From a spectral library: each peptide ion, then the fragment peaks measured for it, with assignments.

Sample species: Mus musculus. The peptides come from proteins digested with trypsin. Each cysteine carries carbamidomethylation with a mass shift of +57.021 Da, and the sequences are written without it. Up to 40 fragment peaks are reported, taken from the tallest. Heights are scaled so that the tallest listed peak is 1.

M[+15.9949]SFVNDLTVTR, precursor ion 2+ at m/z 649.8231
peak_mz = 101.071, rel_int = 0.287
peak_mz = 104.053, rel_int = 0.151, ann = imm(M)
peak_mz = 110.072, rel_int = 0.229
peak_mz = 120.081, rel_int = 0.469, ann = imm(F)
peak_mz = 129.102, rel_int = 0.521
peak_mz = 136.076, rel_int = 0.998
peak_mz = 147.113, rel_int = 0.148
peak_mz = 159.091, rel_int = 0.189
peak_mz = 175.119, rel_int = 0.445, ann = y1
peak_mz = 185.165, rel_int = 0.457
peak_mz = 186.087, rel_int = 0.135
peak_mz = 201.124, rel_int = 0.150, ann = internal TV
peak_mz = 207.080, rel_int = 0.250, ann = a2
peak_mz = 213.160, rel_int = 0.221
peak_mz = 235.075, rel_int = 0.508, ann = b2
peak_mz = 242.149, rel_int = 0.137
peak_mz = 276.167, rel_int = 0.161, ann = y2
peak_mz = 372.188, rel_int = 0.201
peak_mz = 375.237, rel_int = 0.128, ann = y3
peak_mz = 382.143, rel_int = 0.524, ann = b3
peak_mz = 476.284, rel_int = 0.223, ann = y4
peak_mz = 485.274, rel_int = 0.210
peak_mz = 519.272, rel_int = 0.142
peak_mz = 589.369, rel_int = 0.420, ann = y5
peak_mz = 616.312, rel_int = 0.435
peak_mz = 681.313, rel_int = 0.151
peak_mz = 704.396, rel_int = 0.287, ann = y6
peak_mz = 771.400, rel_int = 0.253
peak_mz = 779.376, rel_int = 0.257
peak_mz = 796.338, rel_int = 0.326
peak_mz = 818.436, rel_int = 1.000, ann = y7
peak_mz = 909.424, rel_int = 0.194
peak_mz = 917.505, rel_int = 0.743, ann = y8
peak_mz = 918.480, rel_int = 0.379
peak_mz = 944.422, rel_int = 0.129
peak_mz = 1057.501, rel_int = 0.136
peak_mz = 1064.571, rel_int = 0.398, ann = y9
peak_mz = 1067.495, rel_int = 0.256
peak_mz = 1151.603, rel_int = 0.194, ann = y10
peak_mz = 1168.543, rel_int = 0.160
Chance of being right: 0.99

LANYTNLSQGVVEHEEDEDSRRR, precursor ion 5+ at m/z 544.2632
peak_mz = 105.066, rel_int = 0.149
peak_mz = 110.071, rel_int = 0.190, ann = imm(H)
peak_mz = 129.102, rel_int = 0.292
peak_mz = 136.076, rel_int = 0.401, ann = imm(Y)
peak_mz = 157.133, rel_int = 0.231, ann = a2
peak_mz = 175.119, rel_int = 0.514, ann = y1
peak_mz = 185.128, rel_int = 0.194, ann = b2
peak_mz = 186.088, rel_int = 0.146, ann = internal AN
peak_mz = 216.098, rel_int = 0.257, ann = internal TN
peak_mz = 250.119, rel_int = 0.170
peak_mz = 260.086, rel_int = 0.140
peak_mz = 287.680, rel_int = 0.568, ann = y4²⁺
peak_mz = 299.172, rel_int = 0.151, ann = b3
peak_mz = 343.125, rel_int = 0.180
peak_mz = 361.137, rel_int = 0.211
peak_mz = 402.246, rel_int = 0.508
peak_mz = 409.714, rel_int = 0.183, ann = y6²⁺
peak_mz = 442.192, rel_int = 0.237
peak_mz = 515.330, rel_int = 0.474
peak_mz = 519.573, rel_int = 0.155, ann = y12³⁺
peak_mz = 538.594, rel_int = 0.159
peak_mz = 571.603, rel_int = 0.424, ann = y14³⁺
peak_mz = 596.267, rel_int = 0.169, ann = y9²⁺
peak_mz = 602.610, rel_int = 0.190
peak_mz = 608.286, rel_int = 0.191
peak_mz = 608.616, rel_int = 0.607
peak_mz = 628.413, rel_int = 1.000
peak_mz = 643.297, rel_int = 0.290, ann = y16³⁺
peak_mz = 660.304, rel_int = 0.176, ann = b6-NH3
peak_mz = 664.799, rel_int = 0.355, ann = y10²⁺
peak_mz = 677.322, rel_int = 0.261, ann = b6
peak_mz = 720.317, rel_int = 0.176, ann = y11-H2O²⁺
peak_mz = 727.480, rel_int = 0.288
peak_mz = 729.318, rel_int = 0.269, ann = y11²⁺
peak_mz = 769.853, rel_int = 0.154, ann = y12-H2O²⁺
peak_mz = 770.344, rel_int = 0.185, ann = y12-NH3²⁺
peak_mz = 778.855, rel_int = 0.220, ann = y12²⁺
peak_mz = 779.356, rel_int = 0.263, ann = y12²⁺+i
peak_mz = 847.906, rel_int = 0.161
peak_mz = 856.901, rel_int = 0.266, ann = y14²⁺
Chance of being right: 0.99

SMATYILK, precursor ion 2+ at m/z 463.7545
peak_mz = 101.071, rel_int = 0.137
peak_mz = 102.055, rel_int = 0.080
peak_mz = 110.071, rel_int = 0.220
peak_mz = 120.081, rel_int = 0.340
peak_mz = 129.066, rel_int = 0.118
peak_mz = 129.102, rel_int = 0.266, ann = y1-H2O
peak_mz = 130.086, rel_int = 0.115, ann = y1-NH3
peak_mz = 136.076, rel_int = 0.264, ann = imm(Y)
peak_mz = 143.081, rel_int = 1.000
peak_mz = 143.117, rel_int = 0.076
peak_mz = 147.113, rel_int = 0.207, ann = y1
peak_mz = 175.119, rel_int = 0.154
peak_mz = 187.144, rel_int = 0.845
peak_mz = 191.085, rel_int = 0.577, ann = a2
peak_mz = 191.115, rel_int = 0.076
peak_mz = 215.139, rel_int = 0.150
peak_mz = 219.079, rel_int = 0.194, ann = b2
peak_mz = 232.140, rel_int = 0.143
peak_mz = 240.098, rel_int = 0.146
peak_mz = 258.107, rel_int = 0.111
peak_mz = 260.197, rel_int = 0.222, ann = y2
peak_mz = 265.118, rel_int = 0.056
peak_mz = 318.144, rel_int = 0.252, ann = internal ATY-H2O
peak_mz = 323.158, rel_int = 0.093
peak_mz = 336.155, rel_int = 0.147, ann = internal ATY
peak_mz = 361.184, rel_int = 0.069
peak_mz = 373.281, rel_int = 0.066, ann = y3
peak_mz = 378.203, rel_int = 0.060, ann = internal TYI
peak_mz = 421.244, rel_int = 0.079
peak_mz = 449.241, rel_int = 0.127, ann = internal ATYI
peak_mz = 508.250, rel_int = 0.150
peak_mz = 514.254, rel_int = 0.063
peak_mz = 536.345, rel_int = 0.066, ann = y4
peak_mz = 637.391, rel_int = 0.098, ann = y5
peak_mz = 645.309, rel_int = 0.164
peak_mz = 690.422, rel_int = 0.056, ann = y6-H2O
peak_mz = 708.428, rel_int = 0.465, ann = y6
peak_mz = 716.343, rel_int = 0.111
peak_mz = 817.393, rel_int = 0.199
peak_mz = 916.464, rel_int = 0.099
Chance of being right: 0.99

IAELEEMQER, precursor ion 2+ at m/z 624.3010
peak_mz = 102.055, rel_int = 0.175, ann = imm(E)
peak_mz = 120.081, rel_int = 0.405
peak_mz = 129.102, rel_int = 0.226
peak_mz = 136.075, rel_int = 0.163
peak_mz = 157.133, rel_int = 0.611, ann = a2
peak_mz = 175.119, rel_int = 0.434, ann = y1
peak_mz = 180.102, rel_int = 0.214
peak_mz = 185.128, rel_int = 0.849, ann = b2
peak_mz = 187.145, rel_int = 0.271
peak_mz = 197.128, rel_int = 0.337
peak_mz = 201.087, rel_int = 0.177, ann = internal AE
peak_mz = 201.123, rel_int = 0.230
peak_mz = 215.139, rel_int = 0.381, ann = internal EL-CO
peak_mz = 231.097, rel_int = 0.156, ann = internal EE-CO
peak_mz = 233.165, rel_int = 0.619
peak_mz = 243.133, rel_int = 0.182, ann = internal EL
peak_mz = 259.091, rel_int = 0.136, ann = internal EE
peak_mz = 261.159, rel_int = 0.467
peak_mz = 277.118, rel_int = 0.131
peak_mz = 304.162, rel_int = 0.136, ann = y2
peak_mz = 314.170, rel_int = 0.478, ann = b3
peak_mz = 388.222, rel_int = 0.134
peak_mz = 390.200, rel_int = 0.251
peak_mz = 558.297, rel_int = 0.287
peak_mz = 563.258, rel_int = 0.421, ann = y4
peak_mz = 692.303, rel_int = 0.729, ann = y5
peak_mz = 702.350, rel_int = 0.219
peak_mz = 711.438, rel_int = 0.257
peak_mz = 759.372, rel_int = 0.965
peak_mz = 775.436, rel_int = 0.376
peak_mz = 821.345, rel_int = 1.000, ann = y6
peak_mz = 858.440, rel_int = 0.507
peak_mz = 934.426, rel_int = 0.801, ann = y7
peak_mz = 969.515, rel_int = 0.129
peak_mz = 986.517, rel_int = 0.166
peak_mz = 987.491, rel_int = 0.422
peak_mz = 1033.514, rel_int = 0.169
peak_mz = 1045.455, rel_int = 0.164, ann = y8-H2O
peak_mz = 1063.472, rel_int = 0.831, ann = y8
peak_mz = 1134.512, rel_int = 0.767, ann = y9
Chance of being right: 0.99